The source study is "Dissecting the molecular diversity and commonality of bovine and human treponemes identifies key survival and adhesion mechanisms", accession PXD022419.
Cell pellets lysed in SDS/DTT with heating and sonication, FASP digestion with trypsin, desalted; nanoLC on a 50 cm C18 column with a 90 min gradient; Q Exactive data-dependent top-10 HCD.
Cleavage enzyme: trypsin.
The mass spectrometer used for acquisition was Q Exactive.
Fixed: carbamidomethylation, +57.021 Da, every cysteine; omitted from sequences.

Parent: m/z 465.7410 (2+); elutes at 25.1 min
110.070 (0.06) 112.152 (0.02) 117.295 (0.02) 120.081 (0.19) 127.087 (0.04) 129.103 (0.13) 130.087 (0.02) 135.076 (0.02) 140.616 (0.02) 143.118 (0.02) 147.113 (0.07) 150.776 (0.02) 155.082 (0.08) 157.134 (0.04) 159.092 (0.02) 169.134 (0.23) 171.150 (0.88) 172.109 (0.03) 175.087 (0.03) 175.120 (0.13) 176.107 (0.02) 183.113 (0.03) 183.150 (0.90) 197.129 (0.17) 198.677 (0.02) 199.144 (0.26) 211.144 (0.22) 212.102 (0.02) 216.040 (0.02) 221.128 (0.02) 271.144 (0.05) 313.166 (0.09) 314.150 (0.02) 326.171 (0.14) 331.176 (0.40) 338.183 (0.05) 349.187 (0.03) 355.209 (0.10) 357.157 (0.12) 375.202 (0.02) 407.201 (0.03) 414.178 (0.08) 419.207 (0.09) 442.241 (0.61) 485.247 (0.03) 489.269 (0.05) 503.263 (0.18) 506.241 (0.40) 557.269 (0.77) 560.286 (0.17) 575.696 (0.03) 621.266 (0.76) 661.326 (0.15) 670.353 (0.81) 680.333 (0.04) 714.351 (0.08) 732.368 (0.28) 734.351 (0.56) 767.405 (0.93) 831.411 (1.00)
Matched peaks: 175.120: y1 +R; 419.207: y3 +PM(+15.99); 506.241: y4 +S; 621.266: y5 +D; 734.351: y6 +L; 831.411: y7 +P; 197.129: b2 +VP; 355.209: y3-CH4SO; 442.241: y4-CH4SO; 557.269: y5-CH4SO; 670.353: y6-CH4SO; 767.405: y7-CH4SO; 407.201: y7-H2O(2+); 169.134: a2; 326.171: PLD internal
Leading candidate: VPLDSPM(+15.99)R 0.99
Modifications: oxidation on M7
Elemental formula: C39H67N11O13S
Monoisotopic mass: 929.4641 Da
Precursor error: +3.6 ppm
Intensity explained: 57%
Backbone bonds with an ion: 6 of 7
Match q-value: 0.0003
Neutral mass: 929.467 Da
Order not fixed by the main ion series: P6-M7